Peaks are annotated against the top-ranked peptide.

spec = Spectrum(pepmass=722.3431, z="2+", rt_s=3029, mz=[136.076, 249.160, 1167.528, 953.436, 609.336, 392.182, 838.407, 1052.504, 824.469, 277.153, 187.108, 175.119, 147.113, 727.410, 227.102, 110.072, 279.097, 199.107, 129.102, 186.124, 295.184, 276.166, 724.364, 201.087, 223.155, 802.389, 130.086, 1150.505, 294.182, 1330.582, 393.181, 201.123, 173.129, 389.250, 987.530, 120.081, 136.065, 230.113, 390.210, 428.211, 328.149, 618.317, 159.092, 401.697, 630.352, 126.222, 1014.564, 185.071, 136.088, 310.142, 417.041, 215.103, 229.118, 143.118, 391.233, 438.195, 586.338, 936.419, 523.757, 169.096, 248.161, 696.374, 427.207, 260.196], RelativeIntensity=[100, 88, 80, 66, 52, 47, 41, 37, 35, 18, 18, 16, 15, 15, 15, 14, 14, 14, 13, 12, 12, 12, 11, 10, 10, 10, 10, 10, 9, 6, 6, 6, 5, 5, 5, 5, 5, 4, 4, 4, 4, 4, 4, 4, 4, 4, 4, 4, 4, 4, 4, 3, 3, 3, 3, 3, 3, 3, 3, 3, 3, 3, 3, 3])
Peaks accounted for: {"136.076": "immonium Y", "175.119": "y1+", "187.108": "internal DV-CO", "215.103": "internal DV", "249.160": "a2+", "276.166": "y2+", "277.153": "b2+", "279.097": "internal YD", "389.250": "y3+", "392.182": "b3+", "609.336": "y5+", "724.364": "y6+", "838.407": "y7+", "953.436": "y8+", "1052.504": "y9+", "1150.505": "b10-H2O+", "1167.528": "y10+", "1330.582": "y11+"}
ID: LYDVDNDGYITR (confidence 99%)
Modifications: none
Explained intensity: 66%
Bond coverage: 10 of 11
Order not fixed by the main ion series: G8-Y9

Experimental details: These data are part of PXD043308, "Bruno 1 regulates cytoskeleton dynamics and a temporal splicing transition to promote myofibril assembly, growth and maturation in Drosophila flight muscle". Organism: Drosophila melanogaster. Recorded for this sample: material: flight muscle. The proteins had been digested by trypsin. MS2 spectra: HCD, acquired on Q Exactive HF.